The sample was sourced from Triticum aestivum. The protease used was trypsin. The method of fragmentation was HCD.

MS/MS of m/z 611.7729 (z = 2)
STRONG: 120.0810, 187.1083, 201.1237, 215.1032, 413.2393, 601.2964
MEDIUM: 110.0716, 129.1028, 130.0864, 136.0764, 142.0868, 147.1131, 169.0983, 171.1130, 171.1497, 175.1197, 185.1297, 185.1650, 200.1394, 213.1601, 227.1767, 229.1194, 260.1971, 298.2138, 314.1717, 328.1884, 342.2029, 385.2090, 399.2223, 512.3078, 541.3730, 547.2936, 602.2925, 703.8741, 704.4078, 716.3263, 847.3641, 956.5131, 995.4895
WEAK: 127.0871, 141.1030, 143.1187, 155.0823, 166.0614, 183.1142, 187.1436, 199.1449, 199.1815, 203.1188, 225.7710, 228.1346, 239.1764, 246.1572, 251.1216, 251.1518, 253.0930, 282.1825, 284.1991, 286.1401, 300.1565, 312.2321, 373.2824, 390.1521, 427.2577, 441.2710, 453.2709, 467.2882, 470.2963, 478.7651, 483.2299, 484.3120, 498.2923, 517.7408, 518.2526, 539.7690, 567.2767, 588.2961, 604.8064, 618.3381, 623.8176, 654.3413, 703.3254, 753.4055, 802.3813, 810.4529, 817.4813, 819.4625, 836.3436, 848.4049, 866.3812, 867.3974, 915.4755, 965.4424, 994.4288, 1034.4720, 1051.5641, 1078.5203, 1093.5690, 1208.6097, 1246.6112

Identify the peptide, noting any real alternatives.
DLFMDPEEAR
Certainty: 0.99

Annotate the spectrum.
mz,ion
120.0810,immonium F
175.1197,y1
201.1237,a2
229.1194,b2
246.1572,y2
601.2964,y5
716.3263,y6
847.3641,y7
994.4288,y8
Further peaks fit a co-eluting peptide: DVLVVVDHHDYPALLK [z=3] - y1 147.1131, b2 215.1032, y2 260.1971, b3 328.1884, y3 373.2824, b4 427.2577, y5 541.3730, y7 819.4625, y10 1208.6097